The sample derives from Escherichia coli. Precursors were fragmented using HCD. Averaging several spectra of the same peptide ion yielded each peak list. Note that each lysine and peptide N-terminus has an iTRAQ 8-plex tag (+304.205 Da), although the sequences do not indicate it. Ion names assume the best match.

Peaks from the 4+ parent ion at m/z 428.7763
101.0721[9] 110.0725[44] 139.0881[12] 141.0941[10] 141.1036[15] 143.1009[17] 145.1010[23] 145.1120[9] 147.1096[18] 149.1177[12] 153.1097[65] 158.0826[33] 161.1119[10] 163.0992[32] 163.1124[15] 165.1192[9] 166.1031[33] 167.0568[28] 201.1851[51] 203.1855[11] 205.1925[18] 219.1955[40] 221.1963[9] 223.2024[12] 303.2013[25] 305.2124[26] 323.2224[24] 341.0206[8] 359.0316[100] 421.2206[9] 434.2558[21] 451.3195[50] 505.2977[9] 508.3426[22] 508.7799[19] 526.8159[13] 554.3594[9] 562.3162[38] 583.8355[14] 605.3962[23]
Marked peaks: 451.3195 is y1 | 508.3426 is y2 | 605.3962 is y3 | 303.2013 is y3^2 | 434.2558 is b1 | 505.2977 is b2 | 562.3162 is b3 | 554.3594 is b5^2 | 305.2124 is intact tag
Possible peptides: {"EAGLKPGK": "99%"}
Molecular formula: C56[13C]21H134N19[15N]3O20; Matched intensity: 24%; Bond coverage: 6 of 7; Order not shown by the fragments: L4-K5